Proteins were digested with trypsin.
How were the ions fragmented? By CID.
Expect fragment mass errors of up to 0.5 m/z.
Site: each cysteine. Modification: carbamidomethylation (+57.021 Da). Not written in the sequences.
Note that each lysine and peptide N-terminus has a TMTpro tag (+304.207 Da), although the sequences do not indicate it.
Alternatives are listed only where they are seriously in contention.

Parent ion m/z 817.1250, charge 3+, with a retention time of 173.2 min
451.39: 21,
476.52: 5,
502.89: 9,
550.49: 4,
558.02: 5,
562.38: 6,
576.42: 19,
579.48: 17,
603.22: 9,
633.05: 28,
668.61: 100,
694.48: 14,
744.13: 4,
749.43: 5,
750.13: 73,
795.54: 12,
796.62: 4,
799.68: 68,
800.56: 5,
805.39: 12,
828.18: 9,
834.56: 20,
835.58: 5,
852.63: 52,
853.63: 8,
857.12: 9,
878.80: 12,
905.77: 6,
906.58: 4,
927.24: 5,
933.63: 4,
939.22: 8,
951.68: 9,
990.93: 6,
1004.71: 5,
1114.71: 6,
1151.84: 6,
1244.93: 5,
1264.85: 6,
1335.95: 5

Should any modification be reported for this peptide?
No modifications to list.

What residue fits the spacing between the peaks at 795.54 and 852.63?
Delta = 57.09; match: glycine (G) (residue mass 57.02).

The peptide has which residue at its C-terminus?
Lysine [K].

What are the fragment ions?
451.39 → y1
476.52 → y6^2
502.89 → b7^2
558.02 → y7^2
562.38 → y2-NH3
576.42 → b8^2 or a3
579.48 → y2
633.05 → b9^2
668.61 → b10^2
694.48 → y3
750.13 → b11^2
795.54 → y4
796.62 → y4+i
799.68 → b12^2
828.18 → b13^2
834.56 → y5-H2O
852.63 → y5
853.63 → y5+i
857.12 → y13-H2O^2
878.80 → b14^2
927.24 → b15-H2O^2
951.68 → y6
1004.71 → b7
1114.71 → y7
1151.84 → b8
1264.85 → b9
1335.95 → b10

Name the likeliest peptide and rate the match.
VLSDVDAFIAYVGTDQK
Confidence in the match: 0.99

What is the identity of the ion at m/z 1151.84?
The signal at m/z 1151.84 is annotated b8: the first 8 residues (VLSDVDAF), charge 1+.

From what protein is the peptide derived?
Exportin-5 (XPO5, Q9HAV4), residues 688 to 704.

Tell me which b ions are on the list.
b7, b8, b9, b10, b11, b12, b13 and b14.